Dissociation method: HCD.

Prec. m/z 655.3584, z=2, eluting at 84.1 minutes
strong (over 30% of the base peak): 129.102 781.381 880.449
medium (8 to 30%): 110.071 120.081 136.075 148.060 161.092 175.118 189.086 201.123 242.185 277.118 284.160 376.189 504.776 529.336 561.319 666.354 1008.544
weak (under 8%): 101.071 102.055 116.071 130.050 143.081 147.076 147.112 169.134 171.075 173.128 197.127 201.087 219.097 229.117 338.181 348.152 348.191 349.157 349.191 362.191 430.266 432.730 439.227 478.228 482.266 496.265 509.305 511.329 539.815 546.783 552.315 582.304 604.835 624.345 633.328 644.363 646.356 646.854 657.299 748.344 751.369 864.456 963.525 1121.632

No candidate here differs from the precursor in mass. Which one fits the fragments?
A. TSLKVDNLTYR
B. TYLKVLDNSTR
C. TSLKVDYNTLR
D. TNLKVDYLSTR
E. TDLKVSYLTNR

A, peptide TSLKVDNLTYR.

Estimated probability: 0.99
What each peak is:
* 175.12 = y1
* 338.18 = y2
* 439.23 = y3
* 552.32 = y4
* 666.35 = y5
* 781.38 = y6
* 880.45 = y7
* 1008.54 = y8
* 504.78 = y8++
* 1121.63 = y9
* 561.32 = y9++
* 604.84 = y10++
* 189.09 = b2
* 430.27 = b4
* 529.34 = b5
* 644.36 = b6
* 496.27 = y8-NH3++
* 171.08 = b2-H2O
* 284.16 = b3-H2O
* 161.09 = a2
* 646.36 = precursor-H2O++
* 173.13 = SL-CO internal
* 201.12 = SL internal
* 242.19 = LK internal
* 136.08 = immonium Y
* 646.85 = precursor-H2O++ isotope